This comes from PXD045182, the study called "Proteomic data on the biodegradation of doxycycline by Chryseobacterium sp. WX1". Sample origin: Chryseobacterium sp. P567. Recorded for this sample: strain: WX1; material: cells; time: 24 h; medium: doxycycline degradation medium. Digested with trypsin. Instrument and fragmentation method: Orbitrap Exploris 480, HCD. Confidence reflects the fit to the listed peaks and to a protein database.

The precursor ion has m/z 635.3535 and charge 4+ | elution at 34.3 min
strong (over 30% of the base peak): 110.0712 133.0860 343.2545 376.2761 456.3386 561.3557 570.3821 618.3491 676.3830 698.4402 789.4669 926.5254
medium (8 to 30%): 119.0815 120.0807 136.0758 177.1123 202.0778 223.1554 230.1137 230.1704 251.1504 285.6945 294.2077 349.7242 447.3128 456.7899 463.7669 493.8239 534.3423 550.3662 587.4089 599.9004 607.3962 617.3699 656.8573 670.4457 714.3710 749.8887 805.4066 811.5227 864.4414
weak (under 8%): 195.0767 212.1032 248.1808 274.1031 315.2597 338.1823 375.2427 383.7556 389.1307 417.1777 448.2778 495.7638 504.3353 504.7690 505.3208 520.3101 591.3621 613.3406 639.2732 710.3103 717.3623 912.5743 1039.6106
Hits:
  [TMT6plex]-IINQITQADSGEIHIN[Deamidated]GQK[TMT6plex]	99%
Mods: a TMT 6/10/11-plex tag on the N-terminus, deamidation on N16 and a TMT 6/10/11-plex tag on K19 | Error: -0.2 ppm | Bonds covered: 17 of 18 | Protein: ABC transporter ATP-binding protein (EU348_04915, A0A411DJI4) | Residues: 48-66 | Neutral mass: 2537.385 Da | Residues the ladder does not order: G11-E12
Marked peaks: 376.2761 y1, 504.3353 y2, 561.3557 y3, 676.3830 y4, 789.4669 y5, 926.5254 y6, 463.7669 y6(2+), 1039.6106 y7, 520.3101 y7(2+), 613.3406 y9(2+), 656.8573 y10(2+), 714.3710 y11(2+), 749.8887 y12(2+), 864.4414 y14(2+), 343.2545 b1, 456.3386 b2, 570.3821 b3, 698.4402 b4, 811.5227 b5, 912.5743 b6, 805.4066 y13-NH3(2+), 315.2597 a1, 670.4457 a4, 212.1032 int. TQ-H2O, 223.1554 int. IH-CO, 230.1137 int. TQ, 251.1504 int. IH, 274.1031 int. ADS, 389.1307 int. DSGE, 110.0712 Imm-H, 230.1704 whole tag